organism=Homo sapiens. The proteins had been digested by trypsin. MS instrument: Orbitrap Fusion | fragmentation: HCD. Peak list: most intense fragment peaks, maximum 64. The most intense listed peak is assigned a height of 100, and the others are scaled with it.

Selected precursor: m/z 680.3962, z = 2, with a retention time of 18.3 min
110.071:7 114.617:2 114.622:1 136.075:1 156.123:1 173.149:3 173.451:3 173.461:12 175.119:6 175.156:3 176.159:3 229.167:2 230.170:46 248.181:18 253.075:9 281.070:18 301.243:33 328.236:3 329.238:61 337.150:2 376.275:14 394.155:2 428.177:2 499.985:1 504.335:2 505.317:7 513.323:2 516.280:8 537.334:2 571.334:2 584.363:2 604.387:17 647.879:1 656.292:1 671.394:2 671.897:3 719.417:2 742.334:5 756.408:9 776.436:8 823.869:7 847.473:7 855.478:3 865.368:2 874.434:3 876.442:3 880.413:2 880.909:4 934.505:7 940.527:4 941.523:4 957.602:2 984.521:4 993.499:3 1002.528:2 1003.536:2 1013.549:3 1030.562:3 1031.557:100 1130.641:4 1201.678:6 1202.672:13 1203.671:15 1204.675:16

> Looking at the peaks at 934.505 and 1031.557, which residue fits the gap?
That is a gap of 97.052, so it matches proline (P) (residue mass 97.053).

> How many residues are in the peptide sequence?
Number of residues: 9.

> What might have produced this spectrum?
[+229.1629]-VPSAGDVEK[+229.1629]
Estimated probability: 0.99

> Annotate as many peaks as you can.
376.275 is y1 +K[+229.1629]; 505.317 is y2 +E; 604.387 is y3 +V; 719.417 is y4 +D; 776.436 is y5 +G; 847.473 is y6 +A; 934.505 is y7 +S; 1031.557 is y8 +P; 516.280 is y8^2; 329.238 is b1 +[+229.1629]-V; 513.323 is b3 +PS; 584.363 is b4 +A; 756.408 is b6 +GD; 855.478 is b7 +V; 984.521 is b8 +E; 1013.549 is y8-18; 301.243 is a1; 671.394 is parent-18^2; 428.177 is int. PSAGD; 230.170 is cleaved tag; 671.897 is parent-18^2 isotope

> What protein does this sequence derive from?
Mitochondrial import receptor subunit TOM34 (TOMM34, Q15785), residues 184 to 192.

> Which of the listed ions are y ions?
y1, y2, y3, y4, y5, y6, y7 and y8.

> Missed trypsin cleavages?
No missed sites.